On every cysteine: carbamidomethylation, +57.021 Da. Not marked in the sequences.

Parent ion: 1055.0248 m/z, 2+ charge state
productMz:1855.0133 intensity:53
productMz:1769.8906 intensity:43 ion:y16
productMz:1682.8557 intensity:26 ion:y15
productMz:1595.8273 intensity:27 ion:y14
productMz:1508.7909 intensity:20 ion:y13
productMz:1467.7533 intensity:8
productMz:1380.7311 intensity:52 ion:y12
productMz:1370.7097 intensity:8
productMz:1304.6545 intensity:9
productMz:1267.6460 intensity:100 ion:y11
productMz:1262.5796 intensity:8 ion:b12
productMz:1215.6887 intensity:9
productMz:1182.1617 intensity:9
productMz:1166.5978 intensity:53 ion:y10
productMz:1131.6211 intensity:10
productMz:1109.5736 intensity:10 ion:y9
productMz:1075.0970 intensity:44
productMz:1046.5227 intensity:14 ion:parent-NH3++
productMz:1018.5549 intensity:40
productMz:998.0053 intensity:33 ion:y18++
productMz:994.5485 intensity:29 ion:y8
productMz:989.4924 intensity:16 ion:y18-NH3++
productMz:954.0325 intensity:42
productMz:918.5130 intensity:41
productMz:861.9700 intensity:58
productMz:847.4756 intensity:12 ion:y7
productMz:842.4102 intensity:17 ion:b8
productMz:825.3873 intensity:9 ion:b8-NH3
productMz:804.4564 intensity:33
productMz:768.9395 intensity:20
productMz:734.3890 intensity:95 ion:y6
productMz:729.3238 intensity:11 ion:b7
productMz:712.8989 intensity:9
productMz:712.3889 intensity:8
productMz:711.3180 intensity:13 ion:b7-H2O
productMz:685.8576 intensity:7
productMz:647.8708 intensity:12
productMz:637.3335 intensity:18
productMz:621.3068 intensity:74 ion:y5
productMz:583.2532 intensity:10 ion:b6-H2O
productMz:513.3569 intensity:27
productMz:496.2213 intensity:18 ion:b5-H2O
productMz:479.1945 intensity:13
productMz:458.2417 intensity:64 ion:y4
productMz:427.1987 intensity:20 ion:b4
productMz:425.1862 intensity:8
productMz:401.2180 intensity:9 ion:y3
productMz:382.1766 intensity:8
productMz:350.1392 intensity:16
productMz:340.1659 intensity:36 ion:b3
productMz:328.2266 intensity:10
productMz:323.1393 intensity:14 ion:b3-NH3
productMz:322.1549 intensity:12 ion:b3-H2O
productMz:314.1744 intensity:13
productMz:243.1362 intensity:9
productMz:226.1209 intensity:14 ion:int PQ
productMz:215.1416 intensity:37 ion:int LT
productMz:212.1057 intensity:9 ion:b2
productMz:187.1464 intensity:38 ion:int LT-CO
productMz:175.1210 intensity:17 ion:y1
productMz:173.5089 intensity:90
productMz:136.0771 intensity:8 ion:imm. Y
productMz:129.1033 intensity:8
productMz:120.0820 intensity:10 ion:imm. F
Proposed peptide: NPQSSSQLTGDFIIYGPER
Estimated confidence: high
Modified residues: none
Cleavages seen: 17 of 18
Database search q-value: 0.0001
Source protein: Endosomal protein P24B (EMP24, P32803)
Residues: 53-71
Protein's organism: Saccharomyces cerevisiae
Order taken from the database: P17-E18

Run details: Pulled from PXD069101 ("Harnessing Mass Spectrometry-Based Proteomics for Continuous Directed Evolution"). This one is from Saccharomyces cerevisiae. Experimental condition: method: nano C18 LC, Orbitrap Fusion DDA, label-free. The protein sample was treated with trypsin for digestion. Fragmentation technique: HCD.